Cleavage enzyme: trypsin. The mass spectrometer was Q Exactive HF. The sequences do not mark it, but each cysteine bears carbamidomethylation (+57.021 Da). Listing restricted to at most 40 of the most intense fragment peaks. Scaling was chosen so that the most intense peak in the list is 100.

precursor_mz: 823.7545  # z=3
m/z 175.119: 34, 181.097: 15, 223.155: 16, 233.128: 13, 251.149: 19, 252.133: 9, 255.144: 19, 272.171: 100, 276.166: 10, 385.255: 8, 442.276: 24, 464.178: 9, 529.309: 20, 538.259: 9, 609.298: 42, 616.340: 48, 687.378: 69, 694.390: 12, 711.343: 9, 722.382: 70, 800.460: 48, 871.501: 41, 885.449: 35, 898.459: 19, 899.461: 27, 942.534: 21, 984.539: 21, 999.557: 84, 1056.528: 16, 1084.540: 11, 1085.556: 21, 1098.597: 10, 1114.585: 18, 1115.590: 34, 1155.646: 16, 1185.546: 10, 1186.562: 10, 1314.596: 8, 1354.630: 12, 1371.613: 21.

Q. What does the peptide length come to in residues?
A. 25 residues long.

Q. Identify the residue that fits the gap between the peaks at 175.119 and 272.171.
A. The gap comes to 97.052. The residue that fits is proline (P), residue mass 97.053.

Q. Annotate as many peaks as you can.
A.
175.119: y1 +R
272.171: y2 +P
385.255: y3 +I
442.276: y4 +G
529.309: y5 +S
616.340: y6 +S
687.378: y7 +A
800.460: y8 +I
871.501: y9 +A
942.534: y10 +A
999.557: y11 +G
1155.646: y13 +GV
251.149: b2 +HI
538.259: b5 +DTA
609.298: b6 +A
722.382: b7 +I
885.449: b8 +Y
1185.546: b11 +GNE
1314.596: b12 +E
1371.613: b13 +G
255.144: y2-NH3
223.155: a2
694.390: a7
464.178: int. YGNE

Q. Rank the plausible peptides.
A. {"HIDTAAIYGNEEGVGAAIASSGIPR": "99%"}

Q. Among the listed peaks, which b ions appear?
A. b2, b5, b6, b7, b8, b11, b12 and b13.

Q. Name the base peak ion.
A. m/z: 272.171 | Ion: y2 | Description: the last 2 residues (PR), charge 1+

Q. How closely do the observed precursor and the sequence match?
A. Calc. m/z 823.7505, error +4.9 ppm.